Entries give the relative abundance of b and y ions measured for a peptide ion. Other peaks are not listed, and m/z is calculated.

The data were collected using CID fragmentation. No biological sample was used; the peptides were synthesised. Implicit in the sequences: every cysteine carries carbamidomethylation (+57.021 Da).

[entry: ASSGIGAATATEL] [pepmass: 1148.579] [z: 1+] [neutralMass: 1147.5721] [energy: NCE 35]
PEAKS
[473.235, 5] b6
[534.277, 3] y5
[544.273, 12] b7
[605.314, 8] y6
[615.310, 17] b8
[676.351, 3] y7
[716.357, 17] b9
[733.373, 30] y8
[787.394, 40] b10
[846.457, 5] y9
[888.442, 32] b11
[903.478, 15] y10
[990.510, 20] y11
[1017.485, 100] b12

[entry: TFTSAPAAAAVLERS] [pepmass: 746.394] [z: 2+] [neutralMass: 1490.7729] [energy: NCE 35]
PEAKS
[249.123, 2] b2
[262.151, 2] y2
[350.171, 2] b3
[391.194, 4] y3
[437.203, 2] b4
[492.777, 3] y10++
[504.278, 11] y4
[508.240, 12] b5
[528.296, 1] y11++
[603.346, 6] y5
[622.336, 5] y13++
[674.383, 7] y6
[676.330, 2] b7
[693.872, 14] b14++
[816.457, 3] y8
[818.404, 2] b9
[887.495, 2] y9
[889.441, 2] b10
[984.547, 100] y10
[988.510, 3] b11
[1055.584, 6] y11
[1101.594, 1] b12
[1142.616, 6] y12
[1243.664, 7] y13

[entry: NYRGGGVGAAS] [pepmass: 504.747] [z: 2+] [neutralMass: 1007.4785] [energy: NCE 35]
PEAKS
[177.087, 4] y2
[305.146, 3] y4
[416.707, 29] b9++
[434.215, 3] b3
[452.225, 100] b10++
[461.235, 1] y6
[548.258, 1] b5
[575.278, 1] y8
[605.279, 2] b6
[704.347, 13] b7
[761.369, 4] b8
[832.406, 25] b9
[903.443, 2] b10

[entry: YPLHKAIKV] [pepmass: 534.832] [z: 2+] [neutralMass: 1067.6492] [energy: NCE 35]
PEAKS
[246.181, 7] y2
[261.123, 7] b2
[348.232, 4] y6++
[355.703, 7] b6++
[359.265, 2] y3
[374.207, 4] b3
[404.774, 13] y7++
[412.245, 3] b7++
[430.302, 4] y4
[453.300, 37] y8++
[476.292, 100] b8++
[511.266, 7] b4
[558.397, 8] y5
[639.361, 3] b5
[695.456, 19] y6
[710.398, 4] b6
[808.540, 11] y7
[823.482, 29] b7
[905.593, 2] y8

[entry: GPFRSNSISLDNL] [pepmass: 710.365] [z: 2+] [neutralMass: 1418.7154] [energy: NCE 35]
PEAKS
[246.145, 5] y2
[361.172, 7] y3
[430.225, 6] b8++
[458.251, 5] b4
[473.741, 1] b9++
[474.256, 6] y4
[530.283, 3] b10++
[545.283, 6] b5
[559.794, 3] y10++
[561.288, 29] y5
[587.796, 14] b11++
[633.328, 2] y11++
[644.818, 44] b12++
[659.326, 9] b6
[674.372, 17] y6
[681.854, 27] y12++
[746.358, 10] b7
[761.404, 4] y7
[859.442, 100] b8
[875.447, 2] y8
[946.474, 20] b9
[962.479, 2] y9
[1059.558, 30] b10
[1118.580, 2] y10
[1174.585, 19] b11